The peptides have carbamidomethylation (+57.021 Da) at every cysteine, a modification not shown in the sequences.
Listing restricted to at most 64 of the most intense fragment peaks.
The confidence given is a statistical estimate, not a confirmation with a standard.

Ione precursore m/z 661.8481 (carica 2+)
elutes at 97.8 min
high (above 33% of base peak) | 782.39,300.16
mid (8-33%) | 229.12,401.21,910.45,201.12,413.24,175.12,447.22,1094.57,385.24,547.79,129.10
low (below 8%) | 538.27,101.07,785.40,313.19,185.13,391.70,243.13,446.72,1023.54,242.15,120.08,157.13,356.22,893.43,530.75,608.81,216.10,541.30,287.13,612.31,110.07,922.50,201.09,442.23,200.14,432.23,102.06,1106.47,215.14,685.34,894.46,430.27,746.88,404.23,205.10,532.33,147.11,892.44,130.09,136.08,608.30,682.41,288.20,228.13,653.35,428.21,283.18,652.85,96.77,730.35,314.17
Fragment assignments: Imm-Q at 101.07, Imm-E at 102.06, Imm-H at 110.07, Imm-F at 120.08, int AL-CO at 157.13, y1 at 175.12, int AL at 185.13, int EA at 201.09, a2 at 201.12, b2 at 229.12, int LQ at 242.15, y2-NH3 at 287.13, b3 at 300.16, int ALQ at 313.19, int EAL at 314.17, a4 at 385.24, y6^2+ at 391.70, y3 at 401.21, b4 at 413.24, int EALQ at 442.23, y7-H2O^2+ at 446.72, y7-NH3^2+ at 447.22, y4 at 538.27, b5 at 541.30, y9^2+ at 547.79, y10^2+ at 612.31, y5 at 685.34, y6 at 782.39, y7-H2O at 892.44, y7-NH3 at 893.43, y7 at 910.45, y8 at 1023.54, y9 at 1094.57
Putative peptide: VEALQPFHPER
Assignment confidence: 99%
Other contenders: none found
Chemical formula: C60H91N17O17 | Precursor error: +2.8 ppm | Cleavages seen: 9 of 10 | Measured neutral mass: 1321.682 Da | Order not fixed by the main ion series: P9-E10

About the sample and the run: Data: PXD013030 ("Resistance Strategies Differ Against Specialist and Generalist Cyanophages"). The sample: organism: Synechococcus; treatment: cyanophage infection. Enzymatic digestion was performed using trypsin. Instrument and fragmentation method: Q Exactive, HCD.